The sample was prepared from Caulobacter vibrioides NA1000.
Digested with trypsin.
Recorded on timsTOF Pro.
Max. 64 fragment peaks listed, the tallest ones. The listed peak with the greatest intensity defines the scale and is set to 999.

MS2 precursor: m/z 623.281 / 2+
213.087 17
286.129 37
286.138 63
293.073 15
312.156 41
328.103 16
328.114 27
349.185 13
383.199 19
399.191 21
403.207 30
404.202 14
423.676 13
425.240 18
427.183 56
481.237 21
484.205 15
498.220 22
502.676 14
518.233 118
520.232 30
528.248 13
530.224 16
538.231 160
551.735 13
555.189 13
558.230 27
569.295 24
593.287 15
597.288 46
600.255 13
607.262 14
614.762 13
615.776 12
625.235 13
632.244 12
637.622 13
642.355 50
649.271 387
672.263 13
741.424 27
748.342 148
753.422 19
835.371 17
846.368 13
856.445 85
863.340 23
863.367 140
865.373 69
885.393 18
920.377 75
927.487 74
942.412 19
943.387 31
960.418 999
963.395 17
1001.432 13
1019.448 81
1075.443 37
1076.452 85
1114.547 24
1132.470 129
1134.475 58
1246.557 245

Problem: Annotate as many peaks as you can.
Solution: 213.087 int. DP, 286.138 b3, 312.156 int. PDV, 328.114 int. DPD, 383.199 b4, 403.207 y3, 423.676 y7-17(2+), 427.183 int. DPDV, 498.220 b5, 518.233 y4, 538.231 y9(2+), 558.230 y10-17(2+), 569.295 a6, 597.288 b6, 614.762 parent-17(2+), 632.244 y5-17, 649.271 y5, 672.263 int. PDVMDN, 748.342 y6, 863.367 y7, 942.412 y8-18, 943.387 y8-17, 960.418 y8, 1075.443 y9, 1132.470 y10

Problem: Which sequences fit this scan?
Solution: IGDPDVMDNNR, 99%

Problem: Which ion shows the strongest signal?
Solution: The peak at m/z 960.418 comes from y8, that is, the last 8 residues (PDVMDNNR), charge 1+.

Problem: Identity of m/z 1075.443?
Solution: m/z 1075.443 is due to y9, that is, the last 9 residues (DPDVMDNNR), charge 1+.

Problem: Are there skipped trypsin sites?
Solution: None were missed.

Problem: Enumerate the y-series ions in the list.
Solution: y3, y4, y5, y6, y7, y8, y9 and y10.